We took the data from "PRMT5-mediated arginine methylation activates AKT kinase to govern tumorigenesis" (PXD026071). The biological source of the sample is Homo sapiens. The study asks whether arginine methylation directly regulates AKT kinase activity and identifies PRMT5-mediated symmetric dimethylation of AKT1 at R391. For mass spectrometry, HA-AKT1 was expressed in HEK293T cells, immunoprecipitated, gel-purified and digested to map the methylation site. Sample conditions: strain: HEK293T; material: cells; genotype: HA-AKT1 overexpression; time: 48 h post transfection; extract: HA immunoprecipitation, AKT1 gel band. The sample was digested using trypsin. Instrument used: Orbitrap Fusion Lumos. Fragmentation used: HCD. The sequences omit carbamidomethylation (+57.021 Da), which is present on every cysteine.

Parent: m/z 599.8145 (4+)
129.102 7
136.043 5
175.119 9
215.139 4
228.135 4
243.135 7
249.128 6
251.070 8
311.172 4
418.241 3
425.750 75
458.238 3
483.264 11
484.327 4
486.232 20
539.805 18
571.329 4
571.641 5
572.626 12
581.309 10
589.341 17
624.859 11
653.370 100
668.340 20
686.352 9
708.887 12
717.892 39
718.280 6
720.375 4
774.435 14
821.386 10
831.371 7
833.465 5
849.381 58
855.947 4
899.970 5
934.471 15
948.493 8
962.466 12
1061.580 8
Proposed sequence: ERAEISM(+31.99)LEGAVLDIRYGVSR - 90%
Modifications: dioxidation on M7; Formula: C101H170N30O35S; Precursor mass error: +5.1 ppm; Bond coverage: 13 of 20; Source protein: Glutathione S-transferase class-mu 26 kDa isozyme (P08515); Position in protein: 88-108; Protein's organism: Schistosoma japonicum; Stretches of unproven order: E1-E4, I5-S6, I15-R16, G18-S20
Explained peaks: 175.119 y1+; 418.241 y4+; 581.309 y5+; 425.750 y7++; 483.264 y8++; 539.805 y9++; 589.341 y10++; 624.859 y11++; 653.370 y12++; 717.892 y13++; 774.435 y14++; 855.947 y15++; 486.232 b4+; 686.352 b6+; 849.381 b7+; 962.466 b8+; 720.375 y6-NH3+; 833.465 y7-NH3+; 948.493 y8-NH3+; 1061.580 y9-NH3+; 708.887 y13-H2O++; 668.340 b6-H2O+; 831.371 b7-H2O+; 458.238 a4+; 821.386 a7+; 934.471 a8+; 215.139 int EI-CO; 228.135 int GAV; 243.135 int EI; 251.070 int SM(+31.99)